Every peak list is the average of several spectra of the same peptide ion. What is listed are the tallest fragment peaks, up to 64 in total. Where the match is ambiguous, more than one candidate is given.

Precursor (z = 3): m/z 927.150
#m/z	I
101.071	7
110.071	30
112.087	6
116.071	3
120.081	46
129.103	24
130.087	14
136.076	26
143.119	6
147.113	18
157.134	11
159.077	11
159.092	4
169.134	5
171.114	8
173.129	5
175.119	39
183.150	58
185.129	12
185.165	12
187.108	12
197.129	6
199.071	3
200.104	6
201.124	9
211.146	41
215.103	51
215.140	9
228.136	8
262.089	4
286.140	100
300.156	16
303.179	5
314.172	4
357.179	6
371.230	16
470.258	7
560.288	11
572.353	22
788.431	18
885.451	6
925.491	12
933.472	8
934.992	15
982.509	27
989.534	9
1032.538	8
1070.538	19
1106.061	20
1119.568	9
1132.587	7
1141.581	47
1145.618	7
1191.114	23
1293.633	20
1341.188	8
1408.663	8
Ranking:
1) VDALVAAGVDVLLIDSSHGHSEGVLQR + a sodium ion in place of a proton (+21.982 Da) (site open), confident
Ion assignments: 101.07 is imm Q, 110.07 is imm H, 112.09 is imm R-NH3, 143.12 is internal-VA-CO, 157.13 is internal-AL-CO, 171.11 is internal-VA, 175.12 is y1, 185.13 is internal-AL, 187.11 is a2, 200.10 is internal-AAG, 215.10 is b2, 228.14 is internal-AGV, 286.14 is b3, 300.16 is internal-DAL, 303.18 is y2, 314.17 is internal-VDV, 560.29 is y10(2+), 572.35 is y5, 788.43 is y7, 885.45 is y16(2+), 925.49 is y8, 934.99 is y17(2+), 982.51 is y9, 1070.54 is y20(2+), 1106.06 is y21(2+), 1119.57 is y10, 1141.58 is y22(2+), 1191.11 is y23(2+), 1293.63 is y12

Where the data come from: Taxon: Escherichia coli. The fragmentation method was HCD.